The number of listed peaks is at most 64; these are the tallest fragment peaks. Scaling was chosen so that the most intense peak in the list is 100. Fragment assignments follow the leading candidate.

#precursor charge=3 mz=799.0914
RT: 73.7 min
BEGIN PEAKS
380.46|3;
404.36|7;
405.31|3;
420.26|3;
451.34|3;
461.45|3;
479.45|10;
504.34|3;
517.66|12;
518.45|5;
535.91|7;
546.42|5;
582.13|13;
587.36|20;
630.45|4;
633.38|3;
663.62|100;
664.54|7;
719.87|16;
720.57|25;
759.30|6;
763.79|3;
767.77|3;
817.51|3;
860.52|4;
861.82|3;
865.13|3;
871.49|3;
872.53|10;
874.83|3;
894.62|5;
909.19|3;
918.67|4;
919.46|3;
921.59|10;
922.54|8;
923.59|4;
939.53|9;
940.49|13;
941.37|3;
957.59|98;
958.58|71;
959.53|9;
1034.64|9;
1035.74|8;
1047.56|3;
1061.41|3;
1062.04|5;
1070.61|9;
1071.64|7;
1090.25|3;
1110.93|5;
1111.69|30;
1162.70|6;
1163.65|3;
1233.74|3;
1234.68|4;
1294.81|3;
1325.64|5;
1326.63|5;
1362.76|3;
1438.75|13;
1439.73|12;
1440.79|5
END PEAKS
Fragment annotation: 630.45: y5, 380.46: y6 2+ +E, 860.52: y7 +T, 957.59: y8 +P, 479.45: y8 2+, 1070.61: y9 +I, 535.91: y9 2+, 1233.74: y10 +Y, 404.36: b1 +[iTRAQ8plex]-V, 546.42: b3 +AA, 633.38: b4 +S, 921.59: b7 +C[Carbamidomethyl]GA, 1034.64: b8 +I, 1162.70: b9 +Q, 582.13: b9 2+, 1325.64: b10 +Y, 663.62: b10 2+, 1438.75: b11 +I, 719.87: b11 2+, 939.53: y8-H2O, 940.49: b15 2+ or y8-NH3, 405.31: b1 13C, 958.58: y8 13C, 1071.64: y9 13C, 1163.65: b9 13C, 1326.63: b10 13C, 1439.73: b11 13C
First choice: [iTRAQ8plex]-VAASC[Carbamidomethyl]GAIQYIPTELDQVR (secure)
Mods: an iTRAQ 8-plex tag on the N-terminus and carbamidomethylation on C5 | Theoretical neutral mass: 2394.2520 Da | Matched intensity: 66% | Bonds covered: 11 of 18 | Protein match: Eukaryotic translation initiation factor 3 subunit M (Eif3m, A6HNV6) | Residues whose order the peaks leave open: C5-A7, L15-R19

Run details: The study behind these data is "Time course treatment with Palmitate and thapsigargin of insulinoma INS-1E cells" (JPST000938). The specimen is from Rattus rattus. Sample details: material: INS-1E insulinoma cells; strain: INS-1E. The digesting enzyme was trypsin. The instrument in this experiment was LTQ Orbitrap Velos; ions were fragmented by CID. Fragments were measured at unit resolution, so match them within 0.5 m/z.